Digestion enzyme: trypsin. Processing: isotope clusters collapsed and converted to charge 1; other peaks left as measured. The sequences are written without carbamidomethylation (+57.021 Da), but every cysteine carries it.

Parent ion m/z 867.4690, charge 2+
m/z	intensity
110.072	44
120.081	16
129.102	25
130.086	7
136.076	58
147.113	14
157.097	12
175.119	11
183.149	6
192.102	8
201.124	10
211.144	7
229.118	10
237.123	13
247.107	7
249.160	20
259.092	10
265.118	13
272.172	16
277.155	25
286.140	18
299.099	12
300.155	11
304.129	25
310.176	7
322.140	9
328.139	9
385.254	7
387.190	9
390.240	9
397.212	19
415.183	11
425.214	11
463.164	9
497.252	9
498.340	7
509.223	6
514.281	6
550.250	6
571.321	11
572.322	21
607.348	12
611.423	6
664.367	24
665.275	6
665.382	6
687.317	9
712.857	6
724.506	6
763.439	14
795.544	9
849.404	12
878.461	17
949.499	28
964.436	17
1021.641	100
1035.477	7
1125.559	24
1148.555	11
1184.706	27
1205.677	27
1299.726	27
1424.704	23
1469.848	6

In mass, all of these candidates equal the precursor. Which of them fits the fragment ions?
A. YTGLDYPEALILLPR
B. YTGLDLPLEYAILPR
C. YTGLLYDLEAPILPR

A: YTGLDYPEALILLPR.

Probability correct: 90%
Peak annotations:
  136.076 imm(Y)
  175.119 y1
  237.123 a2
  247.107 b2-H2O
  265.118 b2
  272.172 y2
  286.140 int. GLD
  304.129 b3-H2O
  322.140 b3
  385.254 y3
  387.190 int. TGLD
  498.340 y4
  550.250 b5
  611.423 y5
  724.506 y6
  795.544 y7
  1021.641 y9
  1184.706 y10
  1299.726 y11
  1469.848 y13